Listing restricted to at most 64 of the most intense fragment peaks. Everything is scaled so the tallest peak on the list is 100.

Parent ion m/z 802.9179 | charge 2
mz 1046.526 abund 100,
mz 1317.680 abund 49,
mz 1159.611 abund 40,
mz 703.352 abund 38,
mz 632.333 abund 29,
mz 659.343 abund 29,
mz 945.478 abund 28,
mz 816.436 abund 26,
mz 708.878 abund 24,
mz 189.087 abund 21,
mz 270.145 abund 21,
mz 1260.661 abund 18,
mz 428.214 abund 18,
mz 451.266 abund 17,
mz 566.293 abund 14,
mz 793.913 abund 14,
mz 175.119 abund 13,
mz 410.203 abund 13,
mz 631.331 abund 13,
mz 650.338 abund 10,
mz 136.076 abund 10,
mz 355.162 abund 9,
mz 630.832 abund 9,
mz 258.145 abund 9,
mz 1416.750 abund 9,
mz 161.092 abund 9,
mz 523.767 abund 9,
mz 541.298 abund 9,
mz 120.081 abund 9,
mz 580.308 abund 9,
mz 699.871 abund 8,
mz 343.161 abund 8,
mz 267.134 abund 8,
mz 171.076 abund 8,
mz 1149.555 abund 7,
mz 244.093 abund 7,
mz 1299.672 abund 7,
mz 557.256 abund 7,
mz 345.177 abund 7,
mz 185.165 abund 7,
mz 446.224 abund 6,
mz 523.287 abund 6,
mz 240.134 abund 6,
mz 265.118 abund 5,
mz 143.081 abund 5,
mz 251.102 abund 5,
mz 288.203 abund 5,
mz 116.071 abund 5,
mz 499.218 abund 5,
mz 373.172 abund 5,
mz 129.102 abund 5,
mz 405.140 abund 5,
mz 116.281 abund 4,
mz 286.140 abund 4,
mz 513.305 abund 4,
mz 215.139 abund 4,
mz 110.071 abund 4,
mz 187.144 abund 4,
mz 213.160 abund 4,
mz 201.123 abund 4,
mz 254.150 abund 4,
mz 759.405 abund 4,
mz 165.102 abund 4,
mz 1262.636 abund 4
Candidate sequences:
1) STVGTITEIHDYLR, probability 0.99
PTMs: none
Molecular formula: C70H113N19O24
Precursor mass error: +0.4 ppm
Share of listed intensity explained: 78%
Cleavages seen: 13 of 13
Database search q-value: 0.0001
Neutral mass: 1603.821 Da
Residues whose order the peaks leave open: none
Assigned peaks:
ion	m/z
Imm-H	110.071
Imm-Y	136.076
a2	161.092
b2-H2O	171.076
y1	175.119
internal-TI-CO	187.144
b2	189.087
internal-TV	201.123
internal-TI	215.139
internal-TVG-H2O	240.134
internal-TVG	258.145
b3-H2O	270.145
y2	288.203
b4	345.177
b5-H2O	428.214
b5	446.224
y3	451.266
y8^2	523.767
b6-H2O	541.298
y4	566.293
y9^2	580.308
y10^2	630.832
y10^2 13C	631.331
y11-H2O^2	650.338
y11^2	659.343
y12-H2O^2	699.871
y5	703.352
y12^2	708.878
y13^2	759.405
precursor-H2O^2	793.913
y6	816.436
y7	945.478
y8	1046.526
y9	1159.611
y10	1260.661
y11-H2O	1299.672
y11	1317.680
y12	1416.750

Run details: The sample was digested using trypsin. Instrument used: Orbitrap Exploris 480. Fragmentation used: HCD.